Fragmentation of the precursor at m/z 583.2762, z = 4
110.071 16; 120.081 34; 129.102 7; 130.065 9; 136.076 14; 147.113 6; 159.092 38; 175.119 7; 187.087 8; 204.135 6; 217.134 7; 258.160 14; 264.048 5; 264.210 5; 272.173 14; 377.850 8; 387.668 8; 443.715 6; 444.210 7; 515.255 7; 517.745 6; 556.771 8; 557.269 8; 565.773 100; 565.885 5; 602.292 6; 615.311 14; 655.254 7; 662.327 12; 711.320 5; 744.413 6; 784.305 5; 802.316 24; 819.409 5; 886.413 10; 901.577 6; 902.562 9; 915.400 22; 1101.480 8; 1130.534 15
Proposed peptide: EVHEC(cam)FLWVPFSHFSSHGK 0.99
Mods: carbamidomethylation on C5 | Chemical formula: C109H148N28O28S | Theoretical neutral mass: 2329.0739 Da | Precursor error: +0.8 ppm | Explained intensity: 70% | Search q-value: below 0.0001 | Source protein: TBC1 domain family member 8B (Tbc1d8b, A3KGB4) | Protein's organism: Mus musculus | Stretches of unproven order: E1-C5, P10-F11, S12-H13, S15-H17
Interpreted peaks:
mz,ion
147.113,y1
204.135,y2
515.255,y5
662.327,y6
886.413,y8
443.715,y8^2
1130.534,y10
565.773,y10^2
615.311,y11^2
655.254,b5
802.316,b6
915.400,b7
1101.480,b8
129.102,y1-H2O
556.771,y10-H2O^2
557.269,y10-NH3^2
784.305,b6-H2O
110.071,imm. H
120.081,imm. F
159.092,imm. W

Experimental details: The specimen is from Mus musculus. Sample conditions: material: primary myoblasts; genotype: floxed control (Tnf flox); time: 2 days differentiation; extract: cytoplasmic protein fraction. Enzyme: trypsin. Instrument = Orbitrap Exploris 480; fragmentation = HCD.